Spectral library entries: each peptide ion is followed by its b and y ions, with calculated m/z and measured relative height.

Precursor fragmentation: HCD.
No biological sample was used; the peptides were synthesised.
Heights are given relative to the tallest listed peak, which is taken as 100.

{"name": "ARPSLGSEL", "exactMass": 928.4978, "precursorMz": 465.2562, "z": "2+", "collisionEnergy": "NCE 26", "ions": [[798.410,100,"b8"],[669.368,51,"b7"],[132.102,49,"y1"],[582.336,35,"b6"],[525.314,20,"b5"],[228.146,18,"b2"],[702.367,13,"y7"],[399.709,10,"b8++"],[335.188,9,"b7++"],[261.145,6,"y2"],[412.230,5,"b4"],[291.672,4,"b6++"],[348.177,2,"y3"],[405.198,2,"y4"],[518.282,2,"y5"],[263.161,1,"b5++"],[605.314,1,"y6"]]}

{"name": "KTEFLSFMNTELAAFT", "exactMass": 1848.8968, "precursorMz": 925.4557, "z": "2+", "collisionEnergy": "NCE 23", "ions": [[792.392,100,"b14++"],[756.874,80,"b13++"],[267.134,79,"y2"],[865.927,41,"b15++"],[721.355,39,"b12++"],[619.345,31,"b5"],[664.813,30,"b11++"],[866.425,27,"y8"],[853.445,17,"b7"],[1328.619,17,"b11"],[984.486,14,"b8"],[706.377,12,"b6"],[409.208,10,"y4"],[1441.703,9,"b12"],[1512.740,9,"b13"],[1583.777,9,"b14"],[506.261,8,"b4"],[338.171,8,"y3"],[1098.529,8,"b9"],[600.292,8,"b10++"],[522.292,6,"y5"],[359.193,5,"b3"],[1199.577,4,"b10"],[997.466,3,"y9"],[752.383,3,"y7"]]}

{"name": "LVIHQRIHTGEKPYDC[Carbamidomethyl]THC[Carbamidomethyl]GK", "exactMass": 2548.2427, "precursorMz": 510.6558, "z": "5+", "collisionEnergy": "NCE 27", "ions": [[569.226,100,"y9++"],[213.160,92,"b2"],[379.820,81,"y9+++"],[696.323,67,"y17+++"],[742.009,38,"y18+++"],[364.165,33,"y3"],[642.862,29,"b11++"],[520.700,22,"y8++"],[706.910,22,"b12++"],[471.609,20,"b12+++"],[776.830,19,"y13++"],[501.224,19,"y4"],[204.134,16,"y2"],[147.113,14,"y1"],[762.302,13,"y6"],[596.657,11,"b15+++"],[653.637,11,"y16+++"],[381.655,10,"y6++"],[877.329,10,"y7"],[439.168,9,"y7++"],[726.306,9,"y12++"],[563.908,9,"y14+++"],[602.271,8,"y5"],[251.116,7,"y4++"],[463.303,7,"b4"]]}

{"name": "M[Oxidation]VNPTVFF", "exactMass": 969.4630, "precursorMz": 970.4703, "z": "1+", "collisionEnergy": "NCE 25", "ions": [[610.324,100,"y5"],[658.323,90,"b6"],[361.154,67,"b3"],[805.391,46,"b7"],[559.254,40,"b5"],[247.111,37,"b2"],[724.366,18,"y6"],[412.223,16,"y3"],[313.155,9,"y2"],[458.207,4,"b4"],[513.271,3,"y4"]]}

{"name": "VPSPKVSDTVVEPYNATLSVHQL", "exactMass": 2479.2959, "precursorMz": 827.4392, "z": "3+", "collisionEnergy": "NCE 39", "ions": [[397.219,100,"y3"],[911.483,63,"b9"],[496.288,49,"y4"],[197.128,44,"b2"],[1010.552,41,"b10"],[284.160,36,"b3"],[893.455,35,"y16++"],[509.308,28,"b5"],[583.320,23,"y5"],[608.377,23,"b6"],[810.436,21,"b8"],[982.532,17,"y9"],[260.160,15,"y2"],[491.769,15,"y9++"],[456.245,14,"b9++"],[1242.648,14,"y11"],[132.102,13,"y1"],[797.452,13,"y7"],[696.404,12,"y6"],[1238.663,12,"b12"]]}

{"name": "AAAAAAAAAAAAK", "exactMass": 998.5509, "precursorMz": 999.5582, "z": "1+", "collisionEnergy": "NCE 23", "ions": [[711.378,100,"b10"],[640.341,90,"b9"],[782.416,89,"b11"],[569.304,61,"b8"],[853.453,51,"b12"],[498.267,34,"b7"],[427.230,21,"b6"],[431.261,16,"y5"],[360.224,12,"y4"],[573.336,10,"y7"]]}

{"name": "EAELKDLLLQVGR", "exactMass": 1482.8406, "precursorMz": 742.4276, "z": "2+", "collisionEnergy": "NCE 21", "ions": [[913.547,100,"y8"],[677.906,81,"y12++"],[577.866,77,"y10++"],[572.352,55,"y5"],[642.388,50,"y11++"],[459.267,50,"y4"],[175.119,47,"y1"],[1041.641,45,"y9"],[232.140,39,"y2"],[330.130,38,"b3"],[443.214,37,"b4"],[798.520,32,"y7"],[912.504,24,"b8"],[685.436,23,"y6"],[686.336,21,"b6"],[331.209,21,"y3"],[1252.715,20,"b11"],[521.324,18,"y9++"],[571.309,13,"b5"],[201.087,12,"b2"]]}